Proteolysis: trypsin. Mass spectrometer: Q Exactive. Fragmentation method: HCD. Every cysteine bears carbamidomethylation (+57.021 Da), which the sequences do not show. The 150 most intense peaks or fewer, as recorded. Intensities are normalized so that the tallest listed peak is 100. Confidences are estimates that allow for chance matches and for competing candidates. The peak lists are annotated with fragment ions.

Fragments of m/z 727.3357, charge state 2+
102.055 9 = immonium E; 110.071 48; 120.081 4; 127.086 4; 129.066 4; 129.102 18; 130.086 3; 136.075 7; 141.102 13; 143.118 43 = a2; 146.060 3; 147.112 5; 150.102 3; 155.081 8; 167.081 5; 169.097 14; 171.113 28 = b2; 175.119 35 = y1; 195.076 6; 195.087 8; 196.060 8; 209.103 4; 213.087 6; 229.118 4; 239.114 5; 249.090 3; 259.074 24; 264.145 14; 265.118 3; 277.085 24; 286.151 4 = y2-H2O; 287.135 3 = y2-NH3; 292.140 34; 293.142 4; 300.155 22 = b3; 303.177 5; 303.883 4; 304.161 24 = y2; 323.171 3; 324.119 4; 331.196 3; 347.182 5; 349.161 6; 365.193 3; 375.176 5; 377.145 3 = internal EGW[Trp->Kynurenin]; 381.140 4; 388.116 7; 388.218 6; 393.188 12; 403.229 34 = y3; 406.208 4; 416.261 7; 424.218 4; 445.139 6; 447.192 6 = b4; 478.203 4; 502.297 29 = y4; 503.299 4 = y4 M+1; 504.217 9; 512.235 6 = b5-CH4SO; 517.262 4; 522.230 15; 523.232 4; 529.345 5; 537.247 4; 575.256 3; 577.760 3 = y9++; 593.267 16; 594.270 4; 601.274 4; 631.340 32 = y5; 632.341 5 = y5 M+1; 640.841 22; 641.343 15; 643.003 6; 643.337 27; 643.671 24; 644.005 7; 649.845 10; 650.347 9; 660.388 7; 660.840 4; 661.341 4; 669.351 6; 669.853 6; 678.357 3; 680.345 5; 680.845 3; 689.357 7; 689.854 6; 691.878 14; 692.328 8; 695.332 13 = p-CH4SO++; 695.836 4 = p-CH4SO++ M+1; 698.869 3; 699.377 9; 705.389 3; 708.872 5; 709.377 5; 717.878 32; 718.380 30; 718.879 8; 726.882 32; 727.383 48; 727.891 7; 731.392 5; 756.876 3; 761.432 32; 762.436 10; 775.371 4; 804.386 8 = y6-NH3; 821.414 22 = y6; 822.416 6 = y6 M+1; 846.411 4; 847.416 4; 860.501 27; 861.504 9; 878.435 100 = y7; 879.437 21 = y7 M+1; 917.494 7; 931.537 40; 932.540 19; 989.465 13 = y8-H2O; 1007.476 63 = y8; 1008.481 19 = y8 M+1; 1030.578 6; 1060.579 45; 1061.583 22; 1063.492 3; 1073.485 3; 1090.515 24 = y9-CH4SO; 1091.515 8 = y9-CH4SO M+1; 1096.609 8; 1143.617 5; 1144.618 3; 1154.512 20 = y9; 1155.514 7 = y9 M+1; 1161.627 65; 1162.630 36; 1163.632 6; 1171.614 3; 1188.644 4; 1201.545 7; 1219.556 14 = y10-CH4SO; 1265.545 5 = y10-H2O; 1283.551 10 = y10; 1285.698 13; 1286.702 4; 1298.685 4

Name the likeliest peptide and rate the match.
{"GLEM[Oxidation]EGW[Trp->Kynurenin]EVVER": "strong"}

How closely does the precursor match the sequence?
+0.9 ppm, based on a calculated m/z of 727.3350.

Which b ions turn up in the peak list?
b2, b3 and b4.

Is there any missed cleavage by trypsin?
Missed sites: 0.